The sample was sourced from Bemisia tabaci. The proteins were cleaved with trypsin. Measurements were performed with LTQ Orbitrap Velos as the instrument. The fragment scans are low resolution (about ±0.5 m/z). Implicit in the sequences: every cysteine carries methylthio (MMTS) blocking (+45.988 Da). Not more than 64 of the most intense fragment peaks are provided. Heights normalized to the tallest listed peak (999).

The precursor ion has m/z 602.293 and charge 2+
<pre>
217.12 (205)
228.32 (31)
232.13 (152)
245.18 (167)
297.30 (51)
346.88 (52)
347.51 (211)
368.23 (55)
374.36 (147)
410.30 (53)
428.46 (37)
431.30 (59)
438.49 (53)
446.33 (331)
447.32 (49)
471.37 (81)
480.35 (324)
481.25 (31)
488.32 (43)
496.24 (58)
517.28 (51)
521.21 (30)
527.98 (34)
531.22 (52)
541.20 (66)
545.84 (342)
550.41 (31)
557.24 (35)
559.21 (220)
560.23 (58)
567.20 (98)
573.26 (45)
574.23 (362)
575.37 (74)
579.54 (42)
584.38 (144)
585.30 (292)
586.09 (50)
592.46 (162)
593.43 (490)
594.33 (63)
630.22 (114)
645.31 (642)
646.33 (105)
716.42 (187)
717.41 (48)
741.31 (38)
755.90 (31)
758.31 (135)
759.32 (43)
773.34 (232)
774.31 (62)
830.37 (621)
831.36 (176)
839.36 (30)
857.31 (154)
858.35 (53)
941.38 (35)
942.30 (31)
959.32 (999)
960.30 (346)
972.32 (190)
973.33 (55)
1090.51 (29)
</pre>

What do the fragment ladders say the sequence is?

The precursor, m/z 602.293 with charge state 2+, has neutral mass 1202.571 Da.

Series: y; read from: C-terminus; start: water plus a proton (19.018):
y2 232.13: +213.11 = possibly G + R, or N + V
y4 446.33: +214.20 = possibly D + V, or L/I + T
y5 574.23: +127.90 = K/Q
y6 645.31: +71.08 = A
y7 716.42: +71.11 = A
y8 773.34: +56.92 = G
y9 830.37: +57.03 = G
y10 959.32: +128.95 = E
y11 1090.51: +131.19 = M
How far from the last y ion to MH+? 113.07 = L/I

b ladder from the N-terminus, baseline proton = 1.007:
b2 245.18: +244.17 = possibly D + E, or F + P, or L/I + M, or M(+15.99) + P
b3 374.36: +129.18 = E
b4 431.30: +56.94 = G
b5 488.32: +57.02 = G
b6 559.21: +70.89 = A
b7 630.22: +71.01 = A
b8 758.31: +128.09 = K/Q
b9 857.31: +99.00 = V
b10 972.32: +115.01 = D
The whole peptide (MH+ - H2O) lies 213.25 above the last b ion, matching possibly G + R, or N + V

These singly charged ions give only part of the sequence: LMEGGAA(K/Q)VD<213.11>. Mass does not tell L from I, so L stands for either.

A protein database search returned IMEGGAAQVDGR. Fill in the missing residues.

- GR: calculated 213.123, observed 213.11
Its calculated mass is 1202.571 Da, and the precursor gives 1202.571.

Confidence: 0.99
Fragment ions: 232.13 = y2, 446.33 = y4, 574.23 = y5, 645.31 = y6, 716.42 = y7, 773.34 = y8, 830.37 = y9, 959.32 = y10, 480.35 = y10^2, 1090.51 = y11, 545.84 = y11^2, 245.18 = b2, 374.36 = b3, 431.30 = b4, 488.32 = b5, 559.21 = b6, 630.22 = b7, 758.31 = b8, 857.31 = b9, 972.32 = b10, 557.24 = y5-NH3, 941.38 = y10-H2O, 471.37 = y10-H2O^2, 541.20 = b6-H2O, 741.31 = b8-NH3, 839.36 = b9-H2O, 217.12 = a2, 531.22 = a6, 593.43 = parent-H2O^2, 447.32 = y4 13C, 560.23 = b6 13C, 575.37 = y5 13C, 646.33 = y6 13C, 717.41 = y7 13C, 759.32 = b8 13C, 774.31 = y8 13C, 831.36 = y9 13C, 858.35 = b9 13C, 960.30 = y10 13C, 973.33 = b10 13C